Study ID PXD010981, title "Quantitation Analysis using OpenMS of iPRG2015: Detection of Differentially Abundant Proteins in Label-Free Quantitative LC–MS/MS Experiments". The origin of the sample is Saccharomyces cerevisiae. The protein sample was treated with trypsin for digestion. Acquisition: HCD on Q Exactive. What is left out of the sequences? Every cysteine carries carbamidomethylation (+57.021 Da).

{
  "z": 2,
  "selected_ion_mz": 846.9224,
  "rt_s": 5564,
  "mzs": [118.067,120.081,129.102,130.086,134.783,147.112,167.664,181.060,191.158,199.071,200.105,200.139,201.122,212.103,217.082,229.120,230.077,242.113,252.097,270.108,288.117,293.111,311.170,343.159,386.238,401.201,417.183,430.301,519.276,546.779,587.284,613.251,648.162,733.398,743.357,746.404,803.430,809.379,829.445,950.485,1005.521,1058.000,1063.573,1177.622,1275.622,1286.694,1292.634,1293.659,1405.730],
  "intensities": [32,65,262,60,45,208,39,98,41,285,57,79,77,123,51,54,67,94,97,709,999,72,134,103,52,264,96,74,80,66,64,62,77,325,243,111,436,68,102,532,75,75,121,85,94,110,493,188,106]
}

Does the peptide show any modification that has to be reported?
Yes. What should be reported: acetylation on the N-terminus.

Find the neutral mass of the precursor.
First m/z − 1.00728, then × 2: 1691.830 Da.

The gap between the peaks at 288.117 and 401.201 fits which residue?
With a residue mass of 113.084, leucine or isoleucine (L/I) matches the gap of 113.084.

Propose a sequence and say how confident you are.
#1 (+42.01)-SSAIDNLFGNIDEKK | 99%

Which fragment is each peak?
147.112 y1
519.276 y4
746.404 y6
803.430 y7
950.485 y8
1063.573 y9
1177.622 y10
1292.634 y11
1405.730 y12
217.082 b2
288.117 b3
401.201 b4
743.357 b7
129.102 y1-H2O
130.086 y1-NH3
386.238 y3-H2O
1275.622 y11-NH3
199.071 b2-H2O
270.108 b3-H2O
613.251 b6-NH3
201.122 int(ID-CO)
229.120 int(ID)
230.077 int(DN)
343.159 int(IDN)
120.081 imm. F

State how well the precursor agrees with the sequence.
Using the theoretical m/z of 846.9256, one obtains an error of -3.8 ppm.

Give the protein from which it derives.
Nucleolar protein 12 (NOP12, Q08208), residues 2 to 16.